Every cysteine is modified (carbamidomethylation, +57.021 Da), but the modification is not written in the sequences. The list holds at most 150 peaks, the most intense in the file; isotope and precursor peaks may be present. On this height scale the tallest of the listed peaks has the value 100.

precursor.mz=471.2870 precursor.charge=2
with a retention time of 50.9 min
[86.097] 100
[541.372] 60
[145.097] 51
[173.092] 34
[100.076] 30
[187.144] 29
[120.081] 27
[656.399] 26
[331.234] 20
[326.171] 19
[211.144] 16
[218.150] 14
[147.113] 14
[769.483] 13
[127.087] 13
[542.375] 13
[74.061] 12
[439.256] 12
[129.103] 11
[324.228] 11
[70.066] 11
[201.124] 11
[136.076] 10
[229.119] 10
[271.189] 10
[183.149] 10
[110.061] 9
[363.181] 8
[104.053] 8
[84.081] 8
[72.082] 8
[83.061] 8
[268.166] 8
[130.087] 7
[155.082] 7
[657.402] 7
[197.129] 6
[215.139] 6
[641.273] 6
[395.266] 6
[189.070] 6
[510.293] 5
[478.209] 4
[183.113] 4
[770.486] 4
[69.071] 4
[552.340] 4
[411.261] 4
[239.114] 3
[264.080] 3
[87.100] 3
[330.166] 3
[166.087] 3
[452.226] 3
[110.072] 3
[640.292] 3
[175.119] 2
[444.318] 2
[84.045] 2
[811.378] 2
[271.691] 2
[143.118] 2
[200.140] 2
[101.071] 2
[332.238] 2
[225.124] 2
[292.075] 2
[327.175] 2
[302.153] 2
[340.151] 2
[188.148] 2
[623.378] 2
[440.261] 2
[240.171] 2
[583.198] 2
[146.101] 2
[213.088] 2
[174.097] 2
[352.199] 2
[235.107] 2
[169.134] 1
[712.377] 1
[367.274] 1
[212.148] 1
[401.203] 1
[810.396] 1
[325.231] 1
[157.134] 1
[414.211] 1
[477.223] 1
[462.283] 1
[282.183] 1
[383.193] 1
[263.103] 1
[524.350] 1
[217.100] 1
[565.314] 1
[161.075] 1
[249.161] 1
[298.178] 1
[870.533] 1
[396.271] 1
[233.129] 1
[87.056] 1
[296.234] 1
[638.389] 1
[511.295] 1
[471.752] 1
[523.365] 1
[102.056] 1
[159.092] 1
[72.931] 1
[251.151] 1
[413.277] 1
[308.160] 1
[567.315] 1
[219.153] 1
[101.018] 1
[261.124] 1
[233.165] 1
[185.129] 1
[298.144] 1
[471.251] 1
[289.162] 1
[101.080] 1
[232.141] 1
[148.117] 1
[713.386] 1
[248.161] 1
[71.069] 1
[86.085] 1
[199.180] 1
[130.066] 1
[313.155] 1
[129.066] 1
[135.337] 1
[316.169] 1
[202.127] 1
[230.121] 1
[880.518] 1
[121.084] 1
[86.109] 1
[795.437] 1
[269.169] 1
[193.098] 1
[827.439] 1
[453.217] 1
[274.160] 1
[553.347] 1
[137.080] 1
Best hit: ATIDPIIAK
Confidence: 0.99
Modified residues: none | Formula: C43H76N10O13 | Theoretical neutral mass: 940.5593 Da | Precursor mass error: +0.1 ppm | Intensity explained: 71% | Species: Segatella baroniae | Order not shown by the fragments: none
Labelled peaks: P immonium = 70.066, P immonium isotope = 71.069, T immonium = 74.061, K-17 immonium = 84.081, L/I immonium = 86.097, L/I immonium isotope = 87.100, y1-18 = 129.103, y1-17 = 130.087, a2 = 145.097, a2 isotope = 146.101, y1 = 147.113, y1 isotope = 148.117, b2-18 = 155.082, internal IA-28 = 157.134, b2 = 173.092, b2 isotope = 174.097, internal PI-28 = 183.149, internal IA = 185.129, internal TI-28 = 187.144, internal TI-28 isotope = 188.148, internal TI-18 = 197.129, y2-18 = 200.140, y2-17 = 201.124, y2-17 isotope = 202.127, internal PI = 211.144, internal PI isotope = 212.148, internal DP = 213.088, internal TI = 215.139, y2 = 218.150, y2 isotope = 219.153, internal ID = 229.119, internal ID isotope = 230.121, b3-18 = 268.166, b3-18 isotope = 269.169, y5^2 = 271.189, y5^2 isotope = 271.691, internal PII = 324.228, internal PII isotope = 325.231, internal IDP = 326.171, internal IDP isotope = 327.175, internal TID = 330.166, y3 = 331.234, y3 isotope = 332.238, b4-18 = 383.193, internal PIIA = 395.266, internal PIIA isotope = 396.271, b4 = 401.203, internal IDPI = 439.256, internal IDPI isotope = 440.261, y4 = 444.318, precursor-18^2 = 462.283, y5-17 = 524.350, y5 = 541.372, y5 isotope = 542.375, y6-18 = 638.389, y6 = 656.399, y6 isotope = 657.402, y7 = 769.483, y7 isotope = 770.486, y8 = 870.533
Further peaks fit a co-eluting peptide: MGIYNMGR (2+, m/z 471.22): y1 = 175.119, b2 = 189.070, y2 = 232.141, b3 = 302.153, y3 = 363.181, y4 = 477.223, y5 = 640.292, y7 = 810.396

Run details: Organism: Segatella baroniae B14. Conditions of this sample: strain: B14; material: cells; medium: M2-B. Proteolysis: trypsin. The mass spectrometer used was Q Exactive HF, with HCD as the fragmentation method.